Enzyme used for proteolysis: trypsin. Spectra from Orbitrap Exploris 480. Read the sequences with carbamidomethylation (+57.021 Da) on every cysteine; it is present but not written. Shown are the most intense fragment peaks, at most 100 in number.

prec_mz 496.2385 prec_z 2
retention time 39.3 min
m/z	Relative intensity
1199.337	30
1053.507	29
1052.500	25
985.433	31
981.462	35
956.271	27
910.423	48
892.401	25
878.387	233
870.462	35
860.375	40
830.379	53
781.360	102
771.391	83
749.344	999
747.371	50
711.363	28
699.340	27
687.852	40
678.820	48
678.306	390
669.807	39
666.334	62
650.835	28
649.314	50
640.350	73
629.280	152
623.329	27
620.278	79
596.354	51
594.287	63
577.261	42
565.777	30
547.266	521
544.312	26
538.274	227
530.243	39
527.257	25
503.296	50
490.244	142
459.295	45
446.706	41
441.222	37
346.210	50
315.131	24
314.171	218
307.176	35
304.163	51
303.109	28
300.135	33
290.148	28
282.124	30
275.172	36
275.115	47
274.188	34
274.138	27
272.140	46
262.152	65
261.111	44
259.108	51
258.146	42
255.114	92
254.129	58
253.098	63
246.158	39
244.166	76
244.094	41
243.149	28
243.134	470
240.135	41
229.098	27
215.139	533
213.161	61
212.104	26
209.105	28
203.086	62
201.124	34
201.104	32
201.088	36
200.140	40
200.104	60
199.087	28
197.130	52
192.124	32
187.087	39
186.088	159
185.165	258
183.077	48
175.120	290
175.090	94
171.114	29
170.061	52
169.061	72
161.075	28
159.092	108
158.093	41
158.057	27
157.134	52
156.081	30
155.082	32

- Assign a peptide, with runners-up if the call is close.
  {"LEAMGPMSR": "99%"}

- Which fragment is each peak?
  GP internal at 155.082; y1-NH3 at 158.093; AM-CO internal at 175.090; y1 at 175.120; EA-H2O internal at 183.077; EA internal at 201.088; AM internal at 203.086; a2 at 215.139; b2 at 243.134; y2 at 262.152; y5++ at 274.138; b3 at 314.171; y4 at 490.244; y5-NH3 at 530.243; y5 at 547.266; y6 at 678.306; y7 at 749.344; y8-H2O at 860.375; y8 at 878.387

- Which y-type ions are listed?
  y1, y2, y4, y5, y6, y7 and y8.

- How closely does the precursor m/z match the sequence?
  Against the calculated m/z of 496.2386, the error is -0.2 ppm.

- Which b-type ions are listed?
  b2 and b3.